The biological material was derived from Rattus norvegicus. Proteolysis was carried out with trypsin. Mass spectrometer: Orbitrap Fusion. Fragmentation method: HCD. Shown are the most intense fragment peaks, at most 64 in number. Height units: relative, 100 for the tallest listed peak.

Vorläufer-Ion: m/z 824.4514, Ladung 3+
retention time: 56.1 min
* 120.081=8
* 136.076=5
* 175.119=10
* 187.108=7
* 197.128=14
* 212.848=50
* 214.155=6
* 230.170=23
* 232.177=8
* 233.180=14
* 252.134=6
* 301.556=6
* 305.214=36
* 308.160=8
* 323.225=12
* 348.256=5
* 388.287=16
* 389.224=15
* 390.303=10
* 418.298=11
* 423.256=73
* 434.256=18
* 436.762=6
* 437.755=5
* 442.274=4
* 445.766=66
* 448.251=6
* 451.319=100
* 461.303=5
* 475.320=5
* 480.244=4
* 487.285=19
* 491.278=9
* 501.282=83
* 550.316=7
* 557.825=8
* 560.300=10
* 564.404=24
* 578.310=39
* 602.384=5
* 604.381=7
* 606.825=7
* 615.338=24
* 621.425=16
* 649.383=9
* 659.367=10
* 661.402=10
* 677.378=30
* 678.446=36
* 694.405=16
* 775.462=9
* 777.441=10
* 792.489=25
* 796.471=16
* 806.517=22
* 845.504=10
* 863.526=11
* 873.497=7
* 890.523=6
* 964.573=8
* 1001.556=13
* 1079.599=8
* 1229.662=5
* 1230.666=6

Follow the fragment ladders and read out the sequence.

Precursor: m/z 824.4514; charge: 3+; neutral mass: 2470.332 Da.

The y-ion series, read from the C-terminus, with a start of 19.018 (water plus a proton):
y1 451.319: +432.301 = K(+304.21)
y2 564.404: +113.085 = L/I
y3 621.425: +57.021 = G
y4 678.446: +57.021 = G
y5 792.489: +114.043 = N
y6 863.526: +71.037 = A
y7 964.573: +101.047 = T
y8 1079.599: +115.026 = D
MH+ exceeds the last y ion by 1391.74, corresponding to an open gap

From a start of one proton (1.007), the b ions read from the N-terminal end:
b1 434.256: +433.249 = E with the terminal +304.21
b2 491.278: +57.022 = G
b3 578.310: +87.032 = S
b4 677.378: +99.068 = V

The complement of y 1079.599 lies 715.37 from b 677.378: an open gap

Reading, N- to C-terminus: (tmtpro)-EGSV<715.37>DTANGGLK(tmtpro) (unresolved stretches are given as masses). L is written for L/I.

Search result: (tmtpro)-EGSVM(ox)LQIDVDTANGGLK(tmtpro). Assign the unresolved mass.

Gap 715.37 -> M(ox)LQIDV (715.357)
Whole peptide: calculated 2470.323 Da, measured 2470.332.

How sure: firm, 99%
Peak labels:
- y1, 451.319
- y2, 564.404
- y3, 621.425
- y4, 678.446
- y5, 792.489
- y6, 863.526
- y7, 964.573
- y8, 1079.599
- b1, 434.256
- b2, 491.278
- b3, 578.310
- b4, 677.378
- y5-NH3, 775.462
- b3-H2O, 560.300
- b4-H2O, 659.367
- b6-CH4SO, 873.497
- b7-CH4SO, 1001.556
- b9-CH4SO, 1229.662
- a3, 550.316
- a4, 649.383
- intact tag, 305.214
- b9-CH4SO 13C, 1230.666